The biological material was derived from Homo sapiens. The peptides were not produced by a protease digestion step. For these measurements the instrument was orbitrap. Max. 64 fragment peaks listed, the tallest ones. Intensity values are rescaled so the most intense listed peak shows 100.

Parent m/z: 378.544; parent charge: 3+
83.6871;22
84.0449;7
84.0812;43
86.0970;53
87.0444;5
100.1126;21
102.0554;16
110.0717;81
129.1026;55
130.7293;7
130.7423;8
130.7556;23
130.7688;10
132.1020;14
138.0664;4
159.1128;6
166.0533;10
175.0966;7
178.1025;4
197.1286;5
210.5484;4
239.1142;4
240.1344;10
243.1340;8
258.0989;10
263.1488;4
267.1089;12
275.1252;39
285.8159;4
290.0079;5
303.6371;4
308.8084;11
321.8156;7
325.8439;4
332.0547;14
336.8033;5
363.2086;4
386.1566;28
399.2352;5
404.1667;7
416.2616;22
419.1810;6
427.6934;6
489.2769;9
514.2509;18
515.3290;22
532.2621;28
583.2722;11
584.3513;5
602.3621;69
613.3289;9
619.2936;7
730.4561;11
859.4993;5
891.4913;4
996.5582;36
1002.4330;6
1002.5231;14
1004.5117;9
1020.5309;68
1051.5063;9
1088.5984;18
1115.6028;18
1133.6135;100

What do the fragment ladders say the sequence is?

The precursor ion (m/z 378.544, charge 3+) has a neutral mass of 1132.610 Da.

The y ions, taken from the C-terminus, build up from water plus a proton (19.018):
y1 132.1020: +113.0842 = L/I
y3 416.2616: +284.1596 = a gap that fits Q + R (order open)
y4 515.3290: +99.0674 = V
y5 602.3621: +87.0331 = S
y6 730.4561: +128.0940 = K
y7 859.4993: +129.0432 = E
y8 996.5582: +137.0589 = H
End of the y ladder to MH+: 137.06 = H

b ladder, read from the N-terminal end, beginning with a proton (1.007):
b2 275.1252: +274.1179 = perhaps H + H
b3 404.1667: +129.0415 = E
b4 532.2621: +128.0954 = K
b5 619.2936: +87.0315 = S
b? 1002.5231: +383.2295 = a stretch of undetermined residues
End of the b ladder to MH+ - H2O: 113.08 = L/I

That gives HHEKSV(284.1596 Da)L; these steps do not settle the rest. I and L are not distinguished.

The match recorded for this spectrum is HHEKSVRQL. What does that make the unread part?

RQ weighs 284.160, for the gap of 284.1596.
Peptide mass: 1132.610 Da (calculated).

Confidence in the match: near certain
Ion assignments:
| m/z | ion |
|---|---|
| 132.1020 | y1 +L |
| 416.2616 | y3 +RQ |
| 515.3290 | y4 +V |
| 602.3621 | y5 +S |
| 730.4561 | y6 +K |
| 859.4993 | y7 +E |
| 996.5582 | y8 +H |
| 275.1252 | b2 +HH |
| 138.0664 | b2²⁺ |
| 404.1667 | b3 +E |
| 532.2621 | b4 +K |
| 619.2936 | b5 +S |
| 1002.5231 | b8 +VRQ |
| 243.1340 | y2-NH3 |
| 399.2352 | y3-NH3 |
| 584.3513 | y5-H2O |
| 386.1566 | b3-H2O |
| 514.2509 | b4-H2O |
| 1133.6135 | precursor |
| 239.1142 | internal HE-CO |
| 267.1089 | internal HE |
| 84.0449 | E-H2O immonium |
| 84.0812 | K-NH3 immonium |
| 86.0970 | L/I immonium |
| 102.0554 | E immonium |
| 110.0717 | H immonium |